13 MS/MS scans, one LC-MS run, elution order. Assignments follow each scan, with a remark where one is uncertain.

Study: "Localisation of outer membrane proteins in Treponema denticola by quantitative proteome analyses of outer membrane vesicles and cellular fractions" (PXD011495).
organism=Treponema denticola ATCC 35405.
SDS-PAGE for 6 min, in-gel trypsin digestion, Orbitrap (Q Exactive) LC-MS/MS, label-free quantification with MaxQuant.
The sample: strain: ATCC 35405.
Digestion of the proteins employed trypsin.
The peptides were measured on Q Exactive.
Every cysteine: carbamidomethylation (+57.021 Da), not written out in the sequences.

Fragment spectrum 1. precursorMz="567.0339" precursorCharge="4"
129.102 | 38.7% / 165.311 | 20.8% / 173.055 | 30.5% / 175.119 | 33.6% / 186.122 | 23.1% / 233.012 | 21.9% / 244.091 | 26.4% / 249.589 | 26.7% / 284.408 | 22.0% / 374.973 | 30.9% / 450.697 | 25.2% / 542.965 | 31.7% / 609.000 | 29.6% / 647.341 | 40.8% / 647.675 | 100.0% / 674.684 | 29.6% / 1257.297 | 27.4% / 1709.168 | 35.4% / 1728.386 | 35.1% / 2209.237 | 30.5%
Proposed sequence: unidentified

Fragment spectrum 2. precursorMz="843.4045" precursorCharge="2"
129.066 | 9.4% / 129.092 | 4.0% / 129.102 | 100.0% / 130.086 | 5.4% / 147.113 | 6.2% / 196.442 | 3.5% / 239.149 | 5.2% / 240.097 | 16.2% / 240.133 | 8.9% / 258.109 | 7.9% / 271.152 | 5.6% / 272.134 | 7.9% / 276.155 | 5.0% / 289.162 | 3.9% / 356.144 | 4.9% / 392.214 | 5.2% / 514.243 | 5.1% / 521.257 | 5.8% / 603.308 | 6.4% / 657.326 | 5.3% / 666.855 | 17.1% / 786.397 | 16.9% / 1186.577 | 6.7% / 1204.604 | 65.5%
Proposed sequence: no confident match

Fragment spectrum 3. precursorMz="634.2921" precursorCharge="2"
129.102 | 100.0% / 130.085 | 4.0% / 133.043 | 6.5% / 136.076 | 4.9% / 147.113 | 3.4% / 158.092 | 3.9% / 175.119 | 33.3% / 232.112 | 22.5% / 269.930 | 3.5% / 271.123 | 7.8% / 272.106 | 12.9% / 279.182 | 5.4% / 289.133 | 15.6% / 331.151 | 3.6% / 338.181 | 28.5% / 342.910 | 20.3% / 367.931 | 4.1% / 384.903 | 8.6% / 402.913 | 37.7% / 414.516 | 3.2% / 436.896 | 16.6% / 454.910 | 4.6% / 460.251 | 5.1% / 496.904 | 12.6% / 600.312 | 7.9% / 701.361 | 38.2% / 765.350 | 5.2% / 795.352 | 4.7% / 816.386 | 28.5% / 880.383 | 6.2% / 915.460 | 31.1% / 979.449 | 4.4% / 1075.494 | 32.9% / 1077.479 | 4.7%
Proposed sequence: KCVDTGM(+15.99)GVER
Reliability: 98%
Competing matches: none in contention
Formula: C49H86N16O19S2
Theoretical neutral mass: 1266.5697 Da
Fragment annotation:
mz,ion
175.119,y1
460.251,y4
765.350,y7
880.383,y8
979.449,y9
289.133,b2
331.151,b6²⁺
158.092,y1-NH3
600.312,y6-CH4SO
701.361,y7-CH4SO
816.386,y8-CH4SO
271.123,b2-H2O
272.106,b2-NH3
133.043,immonium C(cam)

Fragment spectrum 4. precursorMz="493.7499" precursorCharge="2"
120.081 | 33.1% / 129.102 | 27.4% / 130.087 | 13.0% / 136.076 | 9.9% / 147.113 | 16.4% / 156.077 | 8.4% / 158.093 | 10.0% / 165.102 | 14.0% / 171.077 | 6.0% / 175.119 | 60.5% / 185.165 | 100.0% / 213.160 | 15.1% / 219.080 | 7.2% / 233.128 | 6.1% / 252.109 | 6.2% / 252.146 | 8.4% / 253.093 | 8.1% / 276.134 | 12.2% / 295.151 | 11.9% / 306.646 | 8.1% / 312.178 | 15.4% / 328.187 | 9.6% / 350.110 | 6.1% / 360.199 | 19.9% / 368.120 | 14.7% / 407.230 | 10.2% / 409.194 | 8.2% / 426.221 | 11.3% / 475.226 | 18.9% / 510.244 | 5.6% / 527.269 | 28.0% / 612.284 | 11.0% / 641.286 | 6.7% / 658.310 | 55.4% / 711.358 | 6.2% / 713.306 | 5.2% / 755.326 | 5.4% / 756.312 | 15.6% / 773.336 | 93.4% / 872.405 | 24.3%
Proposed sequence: IVDMTNHR at M+1
Reliability: 90%
Competing matches: none in contention
Formula: C40H68N14O13S
Theoretical neutral mass: 984.4811 Da
Fragment annotation:
mz,ion
175.119,y1
312.178,y2
426.221,y3
527.269,y4
658.310,y5
773.336,y6
872.405,y7
213.160,b2
328.187,b3
158.093,y1-NH3
295.151,y2-NH3
409.194,y3-NH3
510.244,y4-NH3
641.286,y5-NH3
755.326,y6-H2O
756.312,y6-NH3
185.165,a2
252.109,int(NH)

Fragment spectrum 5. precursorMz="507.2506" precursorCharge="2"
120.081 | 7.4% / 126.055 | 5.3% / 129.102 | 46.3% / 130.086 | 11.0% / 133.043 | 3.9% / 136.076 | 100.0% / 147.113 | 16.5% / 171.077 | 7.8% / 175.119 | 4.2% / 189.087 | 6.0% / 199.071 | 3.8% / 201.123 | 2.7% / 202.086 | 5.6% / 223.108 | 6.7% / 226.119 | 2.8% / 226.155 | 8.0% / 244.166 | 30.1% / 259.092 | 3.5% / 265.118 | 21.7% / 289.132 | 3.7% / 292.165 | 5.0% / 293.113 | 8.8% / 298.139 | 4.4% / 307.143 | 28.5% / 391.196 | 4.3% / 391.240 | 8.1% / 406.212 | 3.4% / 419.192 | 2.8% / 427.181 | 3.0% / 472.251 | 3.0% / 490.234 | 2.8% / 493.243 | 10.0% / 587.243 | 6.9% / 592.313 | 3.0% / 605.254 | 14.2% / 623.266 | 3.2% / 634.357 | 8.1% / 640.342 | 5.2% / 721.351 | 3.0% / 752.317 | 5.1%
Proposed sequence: ESYKDFPK
Reliability: 90%
Competing matches: none in contention
Formula: C47H68N10O15
Theoretical neutral mass: 1012.4866 Da
Fragment annotation:
mz,ion
147.113,y1
244.166,y2
634.357,y5
623.266,b5
129.102,y1-H2O
130.086,y1-NH3
226.155,y2-H2O
199.071,b2-H2O
490.234,b4-H2O
605.254,b5-H2O
189.087,a2
292.165,int(YK)
391.196,int(KDF)
120.081,immonium F
136.076,immonium Y

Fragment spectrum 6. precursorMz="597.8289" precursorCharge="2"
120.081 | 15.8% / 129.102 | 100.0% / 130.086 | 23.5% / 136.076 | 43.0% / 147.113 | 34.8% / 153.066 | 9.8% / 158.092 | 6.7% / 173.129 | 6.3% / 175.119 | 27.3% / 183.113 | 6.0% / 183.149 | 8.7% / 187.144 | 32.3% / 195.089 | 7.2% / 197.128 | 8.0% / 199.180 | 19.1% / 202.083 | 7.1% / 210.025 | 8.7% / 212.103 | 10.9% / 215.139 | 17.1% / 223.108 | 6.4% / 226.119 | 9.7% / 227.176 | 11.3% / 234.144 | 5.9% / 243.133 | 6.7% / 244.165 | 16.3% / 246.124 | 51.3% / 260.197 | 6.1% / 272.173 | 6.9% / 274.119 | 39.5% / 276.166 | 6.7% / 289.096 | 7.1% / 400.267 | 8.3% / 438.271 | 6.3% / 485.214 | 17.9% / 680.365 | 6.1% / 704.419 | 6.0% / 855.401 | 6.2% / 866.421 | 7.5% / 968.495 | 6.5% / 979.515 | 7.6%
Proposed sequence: ILIECGAYKK
Reliability: 60%
Competing matches: none in contention
Fragment annotation:
mz,ion
147.113,y1
438.271,y3
855.401,y7
968.495,y8
227.176,b2
129.102,y1-H2O
130.086,y1-NH3
199.180,a2
289.096,int(CGA)
136.076,immonium Y

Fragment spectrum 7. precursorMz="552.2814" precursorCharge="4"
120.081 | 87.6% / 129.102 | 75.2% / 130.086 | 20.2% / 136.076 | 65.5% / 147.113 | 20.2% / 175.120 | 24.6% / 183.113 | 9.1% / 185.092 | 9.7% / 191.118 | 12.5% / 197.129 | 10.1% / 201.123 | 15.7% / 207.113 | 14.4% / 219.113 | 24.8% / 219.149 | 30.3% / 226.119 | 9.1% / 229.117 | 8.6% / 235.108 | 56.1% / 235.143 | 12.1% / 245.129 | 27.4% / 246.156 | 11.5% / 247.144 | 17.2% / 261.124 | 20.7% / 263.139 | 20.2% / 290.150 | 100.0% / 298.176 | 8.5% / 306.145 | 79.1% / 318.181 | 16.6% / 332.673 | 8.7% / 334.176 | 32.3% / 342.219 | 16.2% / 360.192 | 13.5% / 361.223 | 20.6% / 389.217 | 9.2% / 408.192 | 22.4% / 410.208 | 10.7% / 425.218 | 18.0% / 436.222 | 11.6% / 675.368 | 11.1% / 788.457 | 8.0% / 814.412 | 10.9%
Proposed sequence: no reliable match

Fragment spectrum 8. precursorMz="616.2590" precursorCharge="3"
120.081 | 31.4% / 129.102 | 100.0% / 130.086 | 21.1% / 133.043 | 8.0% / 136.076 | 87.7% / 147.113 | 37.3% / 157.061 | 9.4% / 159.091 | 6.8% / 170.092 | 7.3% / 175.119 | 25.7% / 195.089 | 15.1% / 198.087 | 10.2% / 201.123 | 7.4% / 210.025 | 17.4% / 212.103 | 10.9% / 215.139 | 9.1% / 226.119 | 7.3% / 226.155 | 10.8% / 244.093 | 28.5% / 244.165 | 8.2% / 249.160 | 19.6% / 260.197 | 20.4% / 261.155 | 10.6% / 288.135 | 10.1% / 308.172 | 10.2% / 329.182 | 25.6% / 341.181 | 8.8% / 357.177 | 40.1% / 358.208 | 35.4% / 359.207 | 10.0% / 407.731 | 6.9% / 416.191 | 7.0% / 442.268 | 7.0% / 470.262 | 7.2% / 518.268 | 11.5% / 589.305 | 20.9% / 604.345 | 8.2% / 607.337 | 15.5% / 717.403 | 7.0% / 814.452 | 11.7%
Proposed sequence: not identified

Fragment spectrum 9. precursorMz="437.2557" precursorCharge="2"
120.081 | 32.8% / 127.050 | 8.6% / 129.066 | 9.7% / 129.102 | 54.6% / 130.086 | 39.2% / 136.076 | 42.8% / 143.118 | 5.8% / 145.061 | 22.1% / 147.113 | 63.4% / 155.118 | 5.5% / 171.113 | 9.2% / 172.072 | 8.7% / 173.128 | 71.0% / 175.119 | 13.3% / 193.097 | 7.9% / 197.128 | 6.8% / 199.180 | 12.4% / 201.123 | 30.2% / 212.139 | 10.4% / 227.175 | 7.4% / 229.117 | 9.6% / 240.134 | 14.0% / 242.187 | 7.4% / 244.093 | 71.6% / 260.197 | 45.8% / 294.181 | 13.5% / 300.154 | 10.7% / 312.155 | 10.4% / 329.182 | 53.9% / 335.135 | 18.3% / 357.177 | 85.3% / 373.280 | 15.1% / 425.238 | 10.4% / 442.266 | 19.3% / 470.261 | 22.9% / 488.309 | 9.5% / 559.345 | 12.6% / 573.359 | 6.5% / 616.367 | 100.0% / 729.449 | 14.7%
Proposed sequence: GSLGADLIK
Reliability: 99%
Competing matches: none in contention
Formula: C38H68N10O13
Theoretical neutral mass: 872.4967 Da
Fragment annotation:
mz,ion
147.113,y1
260.197,y2
373.280,y3
488.309,y4
559.345,y5
616.367,y6
729.449,y7
145.061,b2
129.102,y1-H2O
130.086,y1-NH3
242.187,y2-H2O
127.050,b2-H2O
240.134,b3-H2O
244.093,int(GAD)
300.154,int(ADL)
329.182,int(SLGA)
357.177,int(LGAD)

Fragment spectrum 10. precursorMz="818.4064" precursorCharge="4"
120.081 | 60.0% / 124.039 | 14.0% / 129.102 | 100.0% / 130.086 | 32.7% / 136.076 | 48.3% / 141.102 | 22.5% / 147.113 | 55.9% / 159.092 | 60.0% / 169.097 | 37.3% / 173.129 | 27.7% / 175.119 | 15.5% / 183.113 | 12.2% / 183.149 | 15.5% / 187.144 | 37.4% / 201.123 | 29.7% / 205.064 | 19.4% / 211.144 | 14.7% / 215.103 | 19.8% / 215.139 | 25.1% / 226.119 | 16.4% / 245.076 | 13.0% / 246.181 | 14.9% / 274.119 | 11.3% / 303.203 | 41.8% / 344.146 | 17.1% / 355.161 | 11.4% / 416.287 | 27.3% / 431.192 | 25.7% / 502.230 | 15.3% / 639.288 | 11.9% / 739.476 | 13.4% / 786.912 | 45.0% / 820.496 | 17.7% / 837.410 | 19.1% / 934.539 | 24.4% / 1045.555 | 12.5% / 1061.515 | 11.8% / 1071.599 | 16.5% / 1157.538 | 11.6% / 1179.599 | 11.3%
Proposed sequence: not identified

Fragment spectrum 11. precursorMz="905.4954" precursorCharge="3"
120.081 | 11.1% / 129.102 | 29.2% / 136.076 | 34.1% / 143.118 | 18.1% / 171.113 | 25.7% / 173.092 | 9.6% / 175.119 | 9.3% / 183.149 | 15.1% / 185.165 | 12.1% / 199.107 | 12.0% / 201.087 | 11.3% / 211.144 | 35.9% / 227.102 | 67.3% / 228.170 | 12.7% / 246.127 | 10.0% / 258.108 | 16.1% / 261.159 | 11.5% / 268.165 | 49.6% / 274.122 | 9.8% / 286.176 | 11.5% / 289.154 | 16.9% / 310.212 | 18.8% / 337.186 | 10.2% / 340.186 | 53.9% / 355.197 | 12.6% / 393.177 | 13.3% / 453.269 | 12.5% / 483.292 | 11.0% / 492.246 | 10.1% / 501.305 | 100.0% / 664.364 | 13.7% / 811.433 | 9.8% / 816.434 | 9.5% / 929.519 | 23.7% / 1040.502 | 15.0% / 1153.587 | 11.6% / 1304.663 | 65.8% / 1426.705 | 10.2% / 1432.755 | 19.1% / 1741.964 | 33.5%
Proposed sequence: no confident match
A peptide near this m/z would explain some peaks: ATLVCLINDFYPGTVK, charge 2, m/z 905.97; its peaks: b2 173.092, b3 286.176, y5 501.305, y6 664.364, y7 811.433, y9 1040.502, y10 1153.587, y12 1426.705

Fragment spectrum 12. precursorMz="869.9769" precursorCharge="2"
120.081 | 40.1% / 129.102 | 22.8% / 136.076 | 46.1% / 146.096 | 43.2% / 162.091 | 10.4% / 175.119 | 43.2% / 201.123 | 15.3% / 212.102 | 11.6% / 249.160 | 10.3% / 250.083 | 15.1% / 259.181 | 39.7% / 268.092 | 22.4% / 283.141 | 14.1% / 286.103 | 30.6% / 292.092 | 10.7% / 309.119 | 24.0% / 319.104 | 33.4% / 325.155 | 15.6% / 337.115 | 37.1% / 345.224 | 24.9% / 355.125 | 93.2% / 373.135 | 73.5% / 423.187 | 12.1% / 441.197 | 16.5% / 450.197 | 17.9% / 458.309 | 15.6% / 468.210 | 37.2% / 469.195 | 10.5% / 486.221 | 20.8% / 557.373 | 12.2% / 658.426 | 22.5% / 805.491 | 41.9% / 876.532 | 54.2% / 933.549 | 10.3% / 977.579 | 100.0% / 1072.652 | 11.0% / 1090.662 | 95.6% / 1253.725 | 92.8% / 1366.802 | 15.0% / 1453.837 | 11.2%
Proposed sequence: not identified

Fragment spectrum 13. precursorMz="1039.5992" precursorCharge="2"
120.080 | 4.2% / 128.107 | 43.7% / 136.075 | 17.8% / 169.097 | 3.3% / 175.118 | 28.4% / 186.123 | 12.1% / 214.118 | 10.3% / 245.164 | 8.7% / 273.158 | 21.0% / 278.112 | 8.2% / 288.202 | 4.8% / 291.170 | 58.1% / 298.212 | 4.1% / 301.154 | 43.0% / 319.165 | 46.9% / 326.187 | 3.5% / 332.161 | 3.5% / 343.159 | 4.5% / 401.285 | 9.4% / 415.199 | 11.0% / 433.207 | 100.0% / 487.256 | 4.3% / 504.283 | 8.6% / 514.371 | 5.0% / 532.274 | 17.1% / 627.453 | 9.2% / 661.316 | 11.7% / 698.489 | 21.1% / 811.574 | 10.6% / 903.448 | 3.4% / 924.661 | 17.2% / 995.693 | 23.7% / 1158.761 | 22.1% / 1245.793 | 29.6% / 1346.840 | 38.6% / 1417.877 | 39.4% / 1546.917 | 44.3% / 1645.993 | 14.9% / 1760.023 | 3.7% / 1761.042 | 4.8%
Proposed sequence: no reliable match